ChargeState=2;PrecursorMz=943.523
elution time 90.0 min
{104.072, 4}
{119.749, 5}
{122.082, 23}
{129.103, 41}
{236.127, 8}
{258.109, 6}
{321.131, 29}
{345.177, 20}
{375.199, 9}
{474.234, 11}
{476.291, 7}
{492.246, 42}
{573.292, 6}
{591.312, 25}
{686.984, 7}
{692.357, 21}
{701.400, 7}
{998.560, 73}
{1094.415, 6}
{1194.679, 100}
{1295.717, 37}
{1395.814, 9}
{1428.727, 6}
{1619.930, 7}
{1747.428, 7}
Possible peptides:
1. TDKFVTPVPSLNVINGGK [fairly high]
Modifications: none | Chemical formula: C85H140N22O26 | Calculated mass: 1885.0309 Da | Explained intensity: 76% | Bonds covered: 7 of 17 | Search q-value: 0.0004 | Measured neutral mass: 1885.031 Da | Order not fixed by the main ion series: T1-K3, P7-V8, P9-L11, N12-I14, N15-K18
Identified fragments:
| m/z | ion |
|---|---|
| 129.103 | y1-H2O |
| 345.177 | b3 |
| 375.199 | y4 |
| 474.234 | b4-H2O |
| 492.246 | b4 |
| 573.292 | b5-H2O |
| 591.312 | b5 |
| 692.357 | b6 |
| 701.400 | y7 |
| 998.560 | y10 |
| 1194.679 | y12 |
| 1295.717 | y13 |

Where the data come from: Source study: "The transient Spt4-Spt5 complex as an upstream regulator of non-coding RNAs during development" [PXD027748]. Species sampled: Paramecium tetraurelia. Sample details: material: whole-cell extract; time: beginning of sexual cycle (meiosis); medium: WGP medium, then starved; extract: anti-FLAG immunoprecipitate. Protease for the digest: trypsin. The instrument used was Q Exactive.